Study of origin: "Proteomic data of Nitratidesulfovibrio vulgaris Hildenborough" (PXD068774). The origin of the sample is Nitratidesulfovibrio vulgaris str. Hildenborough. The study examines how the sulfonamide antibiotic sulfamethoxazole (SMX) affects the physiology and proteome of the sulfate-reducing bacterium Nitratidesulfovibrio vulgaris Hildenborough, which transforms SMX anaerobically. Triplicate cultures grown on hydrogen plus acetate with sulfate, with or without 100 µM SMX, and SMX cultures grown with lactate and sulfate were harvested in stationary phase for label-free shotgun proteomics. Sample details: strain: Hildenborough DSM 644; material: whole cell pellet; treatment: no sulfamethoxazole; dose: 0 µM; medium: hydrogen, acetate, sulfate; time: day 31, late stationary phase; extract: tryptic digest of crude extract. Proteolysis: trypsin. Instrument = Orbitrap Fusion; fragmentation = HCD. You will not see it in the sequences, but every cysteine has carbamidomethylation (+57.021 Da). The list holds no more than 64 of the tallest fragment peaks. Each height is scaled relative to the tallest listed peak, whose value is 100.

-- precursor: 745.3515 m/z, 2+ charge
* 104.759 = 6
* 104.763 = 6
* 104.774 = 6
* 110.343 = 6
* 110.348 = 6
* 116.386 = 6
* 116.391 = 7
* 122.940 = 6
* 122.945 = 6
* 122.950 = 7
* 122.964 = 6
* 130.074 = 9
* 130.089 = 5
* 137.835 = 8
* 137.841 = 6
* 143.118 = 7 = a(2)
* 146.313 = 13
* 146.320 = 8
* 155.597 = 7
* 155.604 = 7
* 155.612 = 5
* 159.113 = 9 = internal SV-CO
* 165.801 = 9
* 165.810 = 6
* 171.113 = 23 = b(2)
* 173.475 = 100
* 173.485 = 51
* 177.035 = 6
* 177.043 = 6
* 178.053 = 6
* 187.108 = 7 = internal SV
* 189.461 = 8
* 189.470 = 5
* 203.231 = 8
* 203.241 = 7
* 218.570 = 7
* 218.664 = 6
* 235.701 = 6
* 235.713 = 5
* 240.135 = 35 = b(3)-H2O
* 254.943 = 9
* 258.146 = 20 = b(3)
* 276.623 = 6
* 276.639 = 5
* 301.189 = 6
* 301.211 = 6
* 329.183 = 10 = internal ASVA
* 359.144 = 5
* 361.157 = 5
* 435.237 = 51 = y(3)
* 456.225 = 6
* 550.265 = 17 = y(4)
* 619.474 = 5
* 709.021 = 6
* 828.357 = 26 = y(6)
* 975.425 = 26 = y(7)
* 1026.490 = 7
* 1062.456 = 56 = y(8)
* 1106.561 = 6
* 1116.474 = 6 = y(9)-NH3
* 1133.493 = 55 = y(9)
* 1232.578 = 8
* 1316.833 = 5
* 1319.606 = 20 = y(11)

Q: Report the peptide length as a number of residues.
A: Number of residues: 13.

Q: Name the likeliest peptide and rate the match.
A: VASVASFYDDPYR
Estimated confidence: 99%

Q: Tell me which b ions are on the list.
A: b2 and b3.

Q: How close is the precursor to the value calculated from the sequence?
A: The computed m/z is 745.3515; the error is therefore 0.0 ppm.